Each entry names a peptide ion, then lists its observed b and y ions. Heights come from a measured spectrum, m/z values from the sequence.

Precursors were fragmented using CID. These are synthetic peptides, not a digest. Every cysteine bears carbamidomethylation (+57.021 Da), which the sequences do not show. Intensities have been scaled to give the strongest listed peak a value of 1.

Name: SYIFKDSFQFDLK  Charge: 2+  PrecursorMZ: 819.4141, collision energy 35
[251.103, 0.137] "b2"
[260.197, 0.175] "y2"
[364.187, 0.199] "b3"
[375.224, 0.065] "y3"
[399.213, 0.005] "y6²⁺"
[421.208, 0.001] "b7²⁺"
[500.243, 0.002] "y8²⁺"
[511.255, 0.071] "b4"
[522.292, 0.129] "y4"
[564.290, 0.073] "y9²⁺"
[632.306, 0.030] "b10²⁺"
[639.350, 0.038] "b5"
[650.351, 0.092] "y5"
[689.819, 0.036] "b11²⁺"
[694.366, 0.485] "y11²⁺"
[746.361, 0.014] "b12²⁺"
[754.377, 0.221] "b6"
[775.898, 0.056] "y12²⁺"
[797.419, 0.187] "y6"
[841.409, 0.050] "b7"
[884.451, 0.377] "y7"
[988.477, 0.057] "b8"
[999.478, 1.000] "y8"
[1116.536, 0.089] "b9"
[1127.573, 0.501] "y9"
[1263.604, 0.061] "b10"
[1274.642, 0.448] "y10"
[1378.631, 0.491] "b11"
[1387.726, 0.059] "y11"
[1491.715, 0.105] "b12"

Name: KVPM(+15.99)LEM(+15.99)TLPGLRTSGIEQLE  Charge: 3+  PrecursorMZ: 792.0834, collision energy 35
[228.171, 0.003] "b2"
[261.145, 0.053] "y2"
[293.175, 0.007] "b5²⁺"
[325.223, 0.019] "b3"
[389.203, 0.036] "y3"
[431.214, 0.015] "b7²⁺"
[472.259, 0.045] "b4"
[481.738, 0.029] "b8²⁺"
[516.770, 0.018] "y9²⁺"
[518.246, 0.079] "y4"
[538.280, 0.196] "b9²⁺"
[573.312, 0.118] "y10²⁺"
[585.343, 0.027] "b5"
[615.317, 0.098] "b11²⁺"
[631.330, 0.078] "y5"
[650.349, 0.276] "y12²⁺"
[671.859, 0.104] "b12²⁺"
[688.351, 0.075] "y6"
[714.385, 0.103] "b6"
[749.910, 0.154] "b13²⁺"
[757.415, 0.105] "y14²⁺"
[775.383, 0.125] "y7"
[800.433, 0.047] "b14²⁺"
[843.950, 0.144] "b15²⁺"
[861.421, 0.033] "b7"
[872.460, 0.075] "b16²⁺"
[876.431, 0.075] "y8"
[895.454, 0.064] "y16²⁺"
[929.002, 0.844] "b17²⁺"
[962.469, 0.052] "b8"
[993.524, 0.366] "b18²⁺"
[1025.513, 0.039] "y18²⁺"
[1032.532, 0.062] "y9"
[1057.553, 1.000] "b19²⁺"
[1074.040, 0.086] "y19²⁺"
[1075.553, 0.136] "b9"
[1114.095, 0.354] "b20²⁺"
[1123.574, 0.675] "y20²⁺"
[1145.616, 0.020] "y10"
[1172.605, 0.008] "b10"
[1202.638, 0.028] "y11"
[1229.627, 0.014] "b11"
[1299.690, 0.109] "y12"
[1513.822, 0.001] "y14"
[1686.892, 0.001] "b15"
[1743.913, 0.002] "b16"

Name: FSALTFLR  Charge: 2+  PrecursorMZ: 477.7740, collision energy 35
[175.119, 0.033] "y1"
[235.108, 0.325] "b2"
[288.203, 0.365] "y2"
[306.145, 0.177] "b3"
[325.205, 0.003] "y5²⁺"
[360.724, 0.015] "y6²⁺"
[404.240, 0.015] "y7²⁺"
[419.229, 0.272] "b4"
[435.271, 0.363] "y3"
[520.277, 0.096] "b5"
[536.319, 1.000] "y4"
[649.403, 0.485] "y5"
[667.345, 0.021] "b6"
[720.440, 0.982] "y6"
[780.429, 0.028] "b7"
[807.472, 0.131] "y7"